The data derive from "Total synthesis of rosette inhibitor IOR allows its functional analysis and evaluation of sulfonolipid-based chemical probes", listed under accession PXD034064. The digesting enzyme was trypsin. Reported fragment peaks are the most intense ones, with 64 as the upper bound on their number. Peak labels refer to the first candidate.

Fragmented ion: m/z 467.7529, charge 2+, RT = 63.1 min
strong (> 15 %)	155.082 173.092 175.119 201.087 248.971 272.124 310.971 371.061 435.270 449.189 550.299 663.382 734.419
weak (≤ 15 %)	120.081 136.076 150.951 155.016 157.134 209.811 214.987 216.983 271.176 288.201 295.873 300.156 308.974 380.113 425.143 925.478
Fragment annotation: 175.119 is y1 | 288.201 is y2 | 435.270 is y3 | 550.299 is y4 | 663.382 is y5 | 734.419 is y6 | 201.087 is b2 | 272.124 is b3 | 271.176 is y2-NH3 | 173.092 is a2 | 300.156 is ALD internal | 120.081 is immonium F
Best candidate: AEALDFLR, probability 99%
Formula: C42H67N11O13; Monoisotopic mass: 933.4920 Da; Mass error: -0.8 ppm; Explained intensity: 68%; Cleavages seen: 6 of 7; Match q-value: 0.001; Protein's organism: Salpingoeca rosetta; Measured neutral mass: 933.491 Da; Order not shown by the fragments: A1-E2